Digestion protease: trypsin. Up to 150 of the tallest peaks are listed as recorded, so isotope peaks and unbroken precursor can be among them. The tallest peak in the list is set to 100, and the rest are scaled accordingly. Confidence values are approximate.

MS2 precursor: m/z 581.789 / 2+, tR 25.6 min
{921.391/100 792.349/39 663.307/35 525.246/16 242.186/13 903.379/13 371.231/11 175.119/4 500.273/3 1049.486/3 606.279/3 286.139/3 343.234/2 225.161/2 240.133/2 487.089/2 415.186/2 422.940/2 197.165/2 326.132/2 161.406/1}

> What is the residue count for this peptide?
11 residues long.

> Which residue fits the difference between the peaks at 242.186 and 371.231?
The gap amounts to 129.045; the matching residue is glutamate (E) at residue mass 129.043.

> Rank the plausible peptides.
LKEEGGGSTER (confidence 99%)

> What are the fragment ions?
175.119 is y1, 225.161 is b2-NH3, 242.186 is b2, 343.234 is a3, 371.231 is b3, 500.273 is b4, 525.246 is y10(2+), 606.279 is y6, 663.307 is y7, 792.349 is y8, 903.379 is y9-H2O, 921.391 is y9, 1049.486 is y10